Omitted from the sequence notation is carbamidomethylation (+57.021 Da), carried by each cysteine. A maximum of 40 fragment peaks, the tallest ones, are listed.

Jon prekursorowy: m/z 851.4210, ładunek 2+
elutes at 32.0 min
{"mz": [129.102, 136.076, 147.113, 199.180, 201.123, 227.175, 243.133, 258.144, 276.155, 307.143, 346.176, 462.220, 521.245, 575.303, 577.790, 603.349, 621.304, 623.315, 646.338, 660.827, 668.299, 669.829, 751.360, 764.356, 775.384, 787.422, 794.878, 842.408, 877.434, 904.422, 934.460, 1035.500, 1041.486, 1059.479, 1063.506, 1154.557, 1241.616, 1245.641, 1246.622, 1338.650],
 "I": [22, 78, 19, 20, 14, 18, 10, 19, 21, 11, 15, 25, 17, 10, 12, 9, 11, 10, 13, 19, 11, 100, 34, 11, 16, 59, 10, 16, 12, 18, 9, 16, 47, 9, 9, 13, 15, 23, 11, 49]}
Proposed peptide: ISYPSLHEEALGEEK (confident, 99%)
PTMs: none; Theoretical neutral mass: 1700.8257 Da; Error: +1.0 ppm; Explained intensity: 69%; Bonds covered: 13 of 14; Neutral mass: 1700.827 Da
Explained peaks: 129.10 y1-H2O; 136.08 immonium Y; 147.11 y1; 201.12 b2; 258.14 y2-H2O; 276.16 y2; 346.18 b3-H2O; 462.22 y4; 521.25 y9(2+); 575.30 y5; 577.79 y10(2+); 621.30 y11(2+); 646.34 y6; 660.83 y12-H2O(2+); 669.83 y12(2+); 751.36 y13(2+); 775.38 y7; 794.88 y14(2+); 842.41 p-H2O(2+); 904.42 y8; 1041.49 y9; 1154.56 y10; 1338.65 y12

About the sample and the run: Conditions of this sample: run type: standard. Fragmentation technique: HCD. Material: synthetic peptides.